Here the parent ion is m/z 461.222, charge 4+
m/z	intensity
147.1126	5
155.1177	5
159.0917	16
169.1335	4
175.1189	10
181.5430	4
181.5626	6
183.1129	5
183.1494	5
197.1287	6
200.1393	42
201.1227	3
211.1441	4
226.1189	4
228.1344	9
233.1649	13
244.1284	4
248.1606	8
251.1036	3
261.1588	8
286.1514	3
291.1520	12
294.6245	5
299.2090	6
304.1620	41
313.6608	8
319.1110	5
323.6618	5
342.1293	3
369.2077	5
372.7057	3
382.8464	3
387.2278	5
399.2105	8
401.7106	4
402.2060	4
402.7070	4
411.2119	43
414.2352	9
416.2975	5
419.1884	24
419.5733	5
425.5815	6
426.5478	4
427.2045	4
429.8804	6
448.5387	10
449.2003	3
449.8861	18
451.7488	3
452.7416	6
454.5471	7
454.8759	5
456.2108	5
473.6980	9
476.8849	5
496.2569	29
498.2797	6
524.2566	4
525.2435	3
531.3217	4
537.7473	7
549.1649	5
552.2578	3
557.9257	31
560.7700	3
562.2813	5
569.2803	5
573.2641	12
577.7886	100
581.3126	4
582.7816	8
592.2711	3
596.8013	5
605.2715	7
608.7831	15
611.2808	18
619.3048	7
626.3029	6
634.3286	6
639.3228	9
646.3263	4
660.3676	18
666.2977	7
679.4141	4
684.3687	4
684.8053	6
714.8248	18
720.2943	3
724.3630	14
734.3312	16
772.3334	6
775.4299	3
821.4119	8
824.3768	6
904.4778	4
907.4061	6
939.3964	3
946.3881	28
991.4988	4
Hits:
#1 IK(cam)DPDAAKPEDWDER	weak
#2 (cam)-IKDPDAAKPEDWDER	very weak
Protein: Calreticulin (Calr, P14211) | Residues: 208-222 | Precursor neutral mass: 1840.859 Da
Matched peaks, taking the likeliest candidate:
- 159.0917: imm W
- 175.1189: y1
- 286.1514: y2-18
- 294.6245: y4-17^2+
- 299.2090: b2
- 304.1620: y2
- 313.6608: b5^2+
- 342.1293: int(PED)
- 414.2352: b3
- 419.1884: y3
- 473.6980: y7^2+
- 476.8849: y12^3+
- 537.7473: y8^2+
- 573.2641: y9^2+
- 605.2715: y4
- 608.7831: y10^2+
- 619.3048: b11^2+
- 666.2977: y11^2+
- 714.8248: y12^2+
- 720.2943: y5
- 772.3334: y13^2+
- 946.3881: y7

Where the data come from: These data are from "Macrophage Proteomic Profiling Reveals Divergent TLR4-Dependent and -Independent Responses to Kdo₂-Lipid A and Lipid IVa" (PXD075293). Organism of origin: Mus musculus. Experimental condition: strain: immortalized bone-marrow-derived macrophages (iBMDM); material: cells; genotype: wild type; treatment: Pam3CSK4 priming then transfected Kdo2-lipid A (double stimulation); time: 6 h priming then 24 h transfection. The digesting enzyme was trypsin. Spectra were acquired by HCD fragmentation; the instrument was LTQ Orbitrap Elite.